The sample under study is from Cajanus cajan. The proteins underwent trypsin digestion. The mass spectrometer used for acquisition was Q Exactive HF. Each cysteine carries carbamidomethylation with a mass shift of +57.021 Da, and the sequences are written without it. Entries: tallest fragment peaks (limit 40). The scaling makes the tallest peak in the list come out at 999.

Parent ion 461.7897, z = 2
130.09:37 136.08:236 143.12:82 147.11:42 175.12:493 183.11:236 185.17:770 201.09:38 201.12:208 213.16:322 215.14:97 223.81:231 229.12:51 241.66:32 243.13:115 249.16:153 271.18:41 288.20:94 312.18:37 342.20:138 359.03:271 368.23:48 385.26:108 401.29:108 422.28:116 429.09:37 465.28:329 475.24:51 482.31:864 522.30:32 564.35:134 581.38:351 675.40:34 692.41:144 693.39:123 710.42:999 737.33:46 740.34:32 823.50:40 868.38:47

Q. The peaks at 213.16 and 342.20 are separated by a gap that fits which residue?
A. Here the gap is 129.04, a match for glutamate (E) with its residue mass of 129.04.

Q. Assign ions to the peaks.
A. 175.12 y1 +R, 288.20 y2 +I, 385.26 y3 +P, 482.31 y4 +P, 241.66 y4^2, 581.38 y5 +V, 710.42 y6 +E, 823.50 y7 +I, 213.16 b2 +VI, 342.20 b3 +E, 271.18 y2-NH3, 368.23 y3-NH3, 465.28 y4-NH3, 564.35 y5-NH3, 692.41 y6-H2O, 693.39 y6-NH3, 185.17 a2, 201.12 EV-CO internal, 215.14 IE-CO internal, 229.12 EV internal, 243.13 IE internal

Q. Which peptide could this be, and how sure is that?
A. VIEVPPIR (secure)

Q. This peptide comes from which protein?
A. NADH dehydrogenase [ubiquinone] flavoprotein 2, mitochondrial (KK1_003031, A0A151SPM4), residues 95 to 102 (shared; other genes: 1).

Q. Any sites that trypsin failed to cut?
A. None present.

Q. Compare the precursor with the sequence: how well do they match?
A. The calculated value is m/z 461.7897, and the resulting error is +0.1 ppm.